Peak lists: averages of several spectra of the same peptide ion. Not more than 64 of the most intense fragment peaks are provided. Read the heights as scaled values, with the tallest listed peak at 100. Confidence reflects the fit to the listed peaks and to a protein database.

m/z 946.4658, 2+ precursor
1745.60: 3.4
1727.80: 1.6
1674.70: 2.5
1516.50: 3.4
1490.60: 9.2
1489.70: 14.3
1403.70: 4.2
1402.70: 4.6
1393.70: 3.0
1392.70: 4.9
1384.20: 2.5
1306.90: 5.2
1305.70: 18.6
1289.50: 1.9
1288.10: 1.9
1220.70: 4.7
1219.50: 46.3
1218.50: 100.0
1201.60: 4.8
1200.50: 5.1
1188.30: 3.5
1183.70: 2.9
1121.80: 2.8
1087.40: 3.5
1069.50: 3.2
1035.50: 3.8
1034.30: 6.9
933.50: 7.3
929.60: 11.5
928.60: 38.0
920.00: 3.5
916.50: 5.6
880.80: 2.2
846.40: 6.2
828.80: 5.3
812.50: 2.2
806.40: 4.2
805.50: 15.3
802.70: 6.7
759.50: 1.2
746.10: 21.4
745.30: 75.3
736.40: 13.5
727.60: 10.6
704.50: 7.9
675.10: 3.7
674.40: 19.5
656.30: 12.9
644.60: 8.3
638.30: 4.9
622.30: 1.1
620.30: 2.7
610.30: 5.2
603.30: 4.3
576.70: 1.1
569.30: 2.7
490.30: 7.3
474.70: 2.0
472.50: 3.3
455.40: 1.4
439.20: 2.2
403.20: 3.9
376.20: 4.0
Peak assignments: y4 at 376.20, y5 at 490.30, y6 at 603.30, y7 at 704.50, y8 at 805.50, y9 at 933.50, y11 at 1121.80, y12 at 1218.50, y13 at 1305.70, y14 at 1392.70, y15 at 1489.70, y15++ at 745.30, y17++ at 846.40, b4 at 403.20, b7 at 674.40, b11 at 1087.40, b13 at 1289.50, b14 at 1402.70, y9-NH3 at 916.50, y13-H2O++ at 644.60, y15-H2O++ at 736.40, b6-H2O at 569.30, b7-H2O at 656.30, b11-H2O at 1069.50, b18-H2O at 1727.80, y8 M+1 at 806.40, y12 M+1 at 1219.50, y14 M+1 at 1393.70, b14 M+1 at 1403.70, y15 M+1 at 1490.60
Best candidate: ISSDPSSPSTQTTINSAAK
Confidence: 0.99
PTMs: none
Molecular formula: C77H130N22O33
Theoretical neutral mass: 1890.9171 Da
Matched intensity: 70%
Residues the ladder does not order: I1-S2, S3-D4, S9-T10, S16-K19

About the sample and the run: The sample was sourced from Schizosaccharomyces pombe. Fragmentation mode: CID. Low-resolution MS/MS; allow 0.5 m/z on fragment masses.